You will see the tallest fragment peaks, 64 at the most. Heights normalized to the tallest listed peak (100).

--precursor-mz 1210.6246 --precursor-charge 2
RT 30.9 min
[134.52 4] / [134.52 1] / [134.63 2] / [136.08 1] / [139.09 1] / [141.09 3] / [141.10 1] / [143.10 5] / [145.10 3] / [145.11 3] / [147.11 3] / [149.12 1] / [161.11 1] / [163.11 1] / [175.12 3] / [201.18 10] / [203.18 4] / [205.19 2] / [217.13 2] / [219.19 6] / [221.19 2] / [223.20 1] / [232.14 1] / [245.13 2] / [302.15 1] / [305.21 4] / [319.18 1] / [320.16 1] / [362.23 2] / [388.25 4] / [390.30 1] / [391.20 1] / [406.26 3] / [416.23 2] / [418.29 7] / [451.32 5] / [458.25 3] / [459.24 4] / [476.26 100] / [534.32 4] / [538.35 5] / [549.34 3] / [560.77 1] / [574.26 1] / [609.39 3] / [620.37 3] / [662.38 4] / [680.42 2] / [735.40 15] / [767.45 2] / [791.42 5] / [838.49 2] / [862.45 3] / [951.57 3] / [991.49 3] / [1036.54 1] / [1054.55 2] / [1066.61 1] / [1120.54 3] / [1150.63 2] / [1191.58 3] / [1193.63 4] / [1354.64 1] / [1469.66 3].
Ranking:
1) [iTRAQ8plex]-TQQEAEEAYDLASAASK[iTRAQ8plex] - 99%
Chemical formula: C89[13C]14H166N26[15N]2O38
Calculated monoisotopic mass: 2419.2328 Da
Error: +0.8 ppm
Share of listed intensity explained: 21%
Bonds covered: 16 of 16
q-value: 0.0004
Protein: Cyanophycin synthetase (cphA, B0JJC6)
Location: 277-293
Species: Microcystis aeruginosa
Observed mass: 2419.235 Da
Stretches of unproven order: none
Explained peaks:
mz,ion
136.08,imm(Y)
305.21,cleaved tag
406.26,b1
451.32,y1
534.32,b2
538.35,y2
609.39,y3
662.38,b3
680.42,y4
767.45,y5
791.42,b4
838.49,y6
862.45,b5
951.57,y7
991.49,b6
1066.61,y8
1120.54,b7
1191.58,b8
1354.64,b9
1469.66,b10

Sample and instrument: The analysed material came from Microcystis aeruginosa. Sample details: strain: FACHB-905; material: cells; medium: BG-11 with varied phosphorus; time: 7 days; mixed conditions: phosphorus 5.4 mg/L (2 replicates), 0.054 mg/L (3 replicates), 0 mg/L (3 replicates); fraction: SCX fraction 5. Digestion protease: trypsin. Fragmentation: HCD; instrument: Q Exactive HF.